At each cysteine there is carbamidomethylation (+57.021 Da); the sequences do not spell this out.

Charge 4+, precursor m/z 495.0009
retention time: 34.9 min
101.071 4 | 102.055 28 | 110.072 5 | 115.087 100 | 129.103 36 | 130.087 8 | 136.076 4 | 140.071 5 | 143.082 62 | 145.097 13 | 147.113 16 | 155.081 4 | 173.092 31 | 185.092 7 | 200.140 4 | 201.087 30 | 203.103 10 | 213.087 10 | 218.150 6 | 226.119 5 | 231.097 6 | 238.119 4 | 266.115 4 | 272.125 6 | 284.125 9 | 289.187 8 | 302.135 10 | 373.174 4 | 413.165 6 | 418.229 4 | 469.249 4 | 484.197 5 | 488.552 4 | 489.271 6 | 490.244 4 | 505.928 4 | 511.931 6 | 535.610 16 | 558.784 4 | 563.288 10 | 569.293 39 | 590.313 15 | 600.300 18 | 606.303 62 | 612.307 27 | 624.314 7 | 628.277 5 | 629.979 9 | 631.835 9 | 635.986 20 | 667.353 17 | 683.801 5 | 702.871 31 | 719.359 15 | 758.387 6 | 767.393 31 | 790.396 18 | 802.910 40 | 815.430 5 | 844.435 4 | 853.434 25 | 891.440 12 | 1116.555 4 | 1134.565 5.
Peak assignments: 147.113: y1 | 218.150: y2 | 289.187: y3 | 145.097: y3²⁺ | 418.229: y4 | 489.271: y5 | 590.313: y6 | 719.359: y7 | 790.396: y8 | 891.440: y9 | 1134.565: y11 | 631.835: y12²⁺ | 667.353: y13²⁺ | 702.871: y14²⁺ | 767.393: y15²⁺ | 511.931: y15³⁺ | 802.910: y16²⁺ | 535.610: y16³⁺ | 853.434: y17²⁺ | 569.293: y17³⁺ | 612.307: y18³⁺ | 635.986: y19³⁺ | 143.082: b2 | 272.125: b3 | 373.174: b4 | 129.103: y1-H2O | 130.087: y1-NH3 | 200.140: y2-H2O | 1116.555: y11-H2O | 558.784: y11-H2O²⁺ | 758.387: y15-H2O²⁺ | 844.435: y17-H2O²⁺ | 115.087: a2 | 155.081: TA-H2O internal | 173.092: TA internal | 201.087: AE internal | 203.103: ET-CO internal | 213.087: ET-H2O internal | 231.097: ET internal | 284.125: AET-H2O internal | 302.135: AET internal | 102.055: Imm-E
Peptide: AAETAEAAKN[+0.9840]KTAETAEAAK
Posterior probability: 98%
Mods: deamidation on N10 | Chemical formula: C81H137N23O34 | Mass error: +2.4 ppm | Cleavages seen: 18 of 19 | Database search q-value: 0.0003 | Precursor neutral mass: 1975.974 Da

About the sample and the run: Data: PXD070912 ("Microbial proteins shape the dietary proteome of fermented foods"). Recorded for this sample: material: tempeh; extract: SDS lysate, S-Trap tryptic peptides. Digest: trypsin. For these measurements the instrument was Orbitrap Exploris 480 and fragmentation was done by HCD.